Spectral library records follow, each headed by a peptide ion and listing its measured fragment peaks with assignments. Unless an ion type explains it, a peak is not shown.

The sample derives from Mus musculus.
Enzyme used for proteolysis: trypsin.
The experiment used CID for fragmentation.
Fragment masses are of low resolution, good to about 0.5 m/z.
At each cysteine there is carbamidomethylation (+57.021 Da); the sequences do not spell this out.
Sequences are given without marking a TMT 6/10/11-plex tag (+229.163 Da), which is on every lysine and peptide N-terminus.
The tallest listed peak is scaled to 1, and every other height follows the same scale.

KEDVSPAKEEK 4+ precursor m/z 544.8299
mz: 416.41, int: 0.409 b3++ or y7+++
mz: 505.46, int: 0.047 y2+
mz: 531.85, int: 0.058 y5++
mz: 623.79, int: 0.040 y7++
mz: 673.75, int: 1.000 y8++
mz: 730.77, int: 0.082 y9++
Assignment confidence: 99%

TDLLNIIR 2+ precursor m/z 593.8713
mz: 175.04, int: 0.095 y1+
mz: 446.21, int: 0.868 b2+
mz: 558.85, int: 0.608 b3+
mz: 584.82, int: 1.000 parent-H2O++
mz: 628.20, int: 0.239 y5+
mz: 672.17, int: 0.251 b4+
mz: 741.23, int: 0.923 y6+
mz: 742.17, int: 0.172 y6+ M+1
mz: 786.16, int: 0.544 b5+
mz: 856.25, int: 0.134 y7+
mz: 899.47, int: 0.512 b6+
mz: 1012.42, int: 0.483 b7+
Assignment confidence: 99%

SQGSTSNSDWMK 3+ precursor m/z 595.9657
mz: 347.28, int: 0.109 y3++
mz: 376.20, int: 0.540 y1+
mz: 377.14, int: 0.113 y1+ M+1
mz: 404.73, int: 0.025 y4++
mz: 437.22, int: 0.041 b7-H2O++
mz: 446.10, int: 0.024 b7++
mz: 448.31, int: 0.037 y5++
mz: 489.79, int: 0.150 b8++
mz: 505.34, int: 0.028 y6++
mz: 507.27, int: 0.497 y2+
mz: 508.23, int: 0.098 y2+ M+1
mz: 547.12, int: 0.087 b9++
mz: 590.11, int: 0.442 parent-H2O+++
mz: 640.43, int: 1.000 b10++
mz: 690.10, int: 0.022 b5+
mz: 693.28, int: 0.115 y3+
mz: 694.24, int: 0.033 y3+ M+1
mz: 697.04, int: 0.109 b11-H2O++
mz: 705.91, int: 0.669 b11++
mz: 808.23, int: 0.033 y4+
mz: 809.29, int: 0.022 y4+ M+1
mz: 891.30, int: 0.025 b7+
mz: 1093.27, int: 0.101 b9+
mz: 1094.29, int: 0.078 b9+ M+1
Assignment confidence: 99%

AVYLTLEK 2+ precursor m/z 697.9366
mz: 301.12, int: 0.093 b1+
mz: 376.28, int: 0.293 y1+
mz: 400.15, int: 0.175 b2+
mz: 505.30, int: 0.177 y2+
mz: 563.25, int: 0.227 b3+
mz: 618.22, int: 0.132 y3+
mz: 676.45, int: 1.000 b4+
mz: 688.78, int: 0.729 parent-H2O++
mz: 719.31, int: 0.456 y4+
mz: 777.28, int: 0.141 b5+
mz: 832.28, int: 0.230 y5+
mz: 890.42, int: 0.145 b6+
mz: 995.39, int: 0.449 y6+
mz: 1019.41, int: 0.176 b7+
mz: 1094.34, int: 0.157 y7+
Assignment confidence: 99%